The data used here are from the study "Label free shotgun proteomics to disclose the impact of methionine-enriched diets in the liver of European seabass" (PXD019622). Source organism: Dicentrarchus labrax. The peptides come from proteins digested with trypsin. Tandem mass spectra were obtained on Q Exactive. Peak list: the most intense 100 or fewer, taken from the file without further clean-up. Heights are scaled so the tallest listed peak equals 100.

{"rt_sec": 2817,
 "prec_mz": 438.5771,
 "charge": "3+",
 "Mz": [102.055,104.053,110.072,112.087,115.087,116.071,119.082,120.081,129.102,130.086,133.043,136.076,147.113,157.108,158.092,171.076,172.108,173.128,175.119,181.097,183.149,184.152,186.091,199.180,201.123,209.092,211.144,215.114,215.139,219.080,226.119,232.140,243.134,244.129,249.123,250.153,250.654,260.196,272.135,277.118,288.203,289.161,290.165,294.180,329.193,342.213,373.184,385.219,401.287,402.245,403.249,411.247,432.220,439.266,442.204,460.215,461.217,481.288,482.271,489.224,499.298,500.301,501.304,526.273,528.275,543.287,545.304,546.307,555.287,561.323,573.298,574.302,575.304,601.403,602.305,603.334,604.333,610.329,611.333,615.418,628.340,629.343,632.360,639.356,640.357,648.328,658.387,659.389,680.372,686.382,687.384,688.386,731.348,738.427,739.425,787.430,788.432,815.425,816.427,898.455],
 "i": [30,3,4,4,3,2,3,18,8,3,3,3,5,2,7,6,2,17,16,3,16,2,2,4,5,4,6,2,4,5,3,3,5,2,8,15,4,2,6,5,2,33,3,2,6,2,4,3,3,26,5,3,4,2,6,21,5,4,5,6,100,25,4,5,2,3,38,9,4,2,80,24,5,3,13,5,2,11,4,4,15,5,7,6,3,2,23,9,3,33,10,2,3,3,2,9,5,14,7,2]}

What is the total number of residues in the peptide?
It contains 12 residues.

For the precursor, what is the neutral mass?
From (m/z − 1.00728) × 3 we get 1312.709 Da.

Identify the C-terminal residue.
Arginine, R.

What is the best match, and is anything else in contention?
RSESLIEPLGGR
P(correct): 99%

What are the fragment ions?
y1: 175.119
y2: 232.140
y3: 289.161
y4: 402.245
y5: 499.298
y5++: 250.153
y6: 628.340
b3: 373.184
b4: 460.215
b5: 573.298
b6: 686.382
b7: 815.425
y1-H2O: 157.108
y1-NH3: 158.092
y2-NH3: 215.114
y3-NH3: 272.135
y4-NH3: 385.219
y5-NH3: 482.271
y6-H2O: 610.329
b4-H2O: 442.204
b5-H2O: 555.287
a4: 432.220
a5: 545.304
a6: 658.387
a7: 787.430
int(SL-CO): 173.128
int(PL-CO): 183.149
int(SL): 201.123
int(PL): 211.144
int(IE-CO): 215.139
int(IE): 243.134
Imm-E: 102.055
Imm-R-NH3: 112.087
int(PL-CO) M+1: 184.152
y5++ M+1: 250.654
y3 M+1: 290.165
y4 M+1: 403.249
b4 M+1: 461.217
y5 M+1: 500.301
y5 M+2: 501.304
a5 M+1: 546.307
b5 M+1: 574.302
b5 M+2: 575.304
y6-H2O M+1: 611.333
y6 M+1: 629.343
a6 M+1: 659.389
b6 M+1: 687.384
b6 M+2: 688.386
a7 M+1: 788.432
b7 M+1: 816.427

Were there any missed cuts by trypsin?
1 (after R1).